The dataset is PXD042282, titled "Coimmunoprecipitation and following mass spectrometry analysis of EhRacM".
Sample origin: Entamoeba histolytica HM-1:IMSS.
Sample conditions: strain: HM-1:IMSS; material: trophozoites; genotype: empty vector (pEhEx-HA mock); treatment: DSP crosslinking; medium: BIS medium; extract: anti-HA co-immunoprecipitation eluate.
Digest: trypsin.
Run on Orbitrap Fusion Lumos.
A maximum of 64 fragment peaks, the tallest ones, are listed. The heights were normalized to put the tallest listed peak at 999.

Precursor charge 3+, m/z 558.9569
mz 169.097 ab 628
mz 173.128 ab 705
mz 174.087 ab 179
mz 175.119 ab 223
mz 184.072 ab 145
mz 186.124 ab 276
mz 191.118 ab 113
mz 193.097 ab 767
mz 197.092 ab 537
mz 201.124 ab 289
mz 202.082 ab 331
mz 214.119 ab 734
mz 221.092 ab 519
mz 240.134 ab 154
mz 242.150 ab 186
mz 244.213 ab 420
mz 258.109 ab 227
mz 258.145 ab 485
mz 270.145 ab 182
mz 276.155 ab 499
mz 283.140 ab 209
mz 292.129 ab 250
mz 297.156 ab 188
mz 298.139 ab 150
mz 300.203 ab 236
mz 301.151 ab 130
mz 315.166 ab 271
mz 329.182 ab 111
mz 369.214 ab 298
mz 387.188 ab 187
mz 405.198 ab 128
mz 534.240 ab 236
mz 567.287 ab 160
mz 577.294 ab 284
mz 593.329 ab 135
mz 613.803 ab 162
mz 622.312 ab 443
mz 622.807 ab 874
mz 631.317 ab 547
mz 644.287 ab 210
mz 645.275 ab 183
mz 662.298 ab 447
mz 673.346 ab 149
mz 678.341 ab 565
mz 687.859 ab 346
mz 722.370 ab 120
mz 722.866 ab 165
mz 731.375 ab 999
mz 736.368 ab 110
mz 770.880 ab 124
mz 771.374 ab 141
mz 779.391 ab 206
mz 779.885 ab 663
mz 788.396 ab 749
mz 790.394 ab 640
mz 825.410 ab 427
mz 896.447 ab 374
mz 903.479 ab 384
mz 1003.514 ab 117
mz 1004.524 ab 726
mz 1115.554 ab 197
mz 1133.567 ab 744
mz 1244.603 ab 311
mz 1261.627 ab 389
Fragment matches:
ion	m/z
int SL-28	173.128
int NS-28	174.087
int NS-18	184.072
a2	186.124
b2-17	197.092
int SL	201.124
int NS	202.082
b2	214.119
int LQ	242.150
int QE	258.109
y2-18	258.145
y2	276.155
b3-18	283.140
int NSL-18	297.156
b3	301.151
int NSL	315.166
int SLQ	329.182
y3-18	387.188
y3	405.198
y4	534.240
y9^2	567.287
y10-18^2	622.312
y10-17^2	622.807
y10^2	631.317
y5-18	644.287
y5-17	645.275
y5	662.298
y11^2	687.859
y12-18^2	722.370
y12-17^2	722.866
y12^2	731.375
y13-18^2	779.391
y13-17^2	779.885
y13^2	788.396
y6	790.394
y7	903.479
y8	1004.524
y9-18	1115.554
y9	1133.567
y10-17	1244.603
y10	1261.627
Proposed peptide: VNSLQETLKQEEEK
Estimated probability: 0.99
Elemental formula: C70H119N19O28
Precursor error: +1.0 ppm
Matched intensity: 70%
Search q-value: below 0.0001
Source protein: C2 domain containing protein (EHI_069950, C4MA60)
Protein positions: 134-147
Species: Entamoeba histolytica
Likely interfering peptide: GYAFTTTAER (2+, m/z 558.77): y1 175.119, b2 221.092, b3 292.129, y5 577.294, y6 678.341, y7 825.410, y8 896.447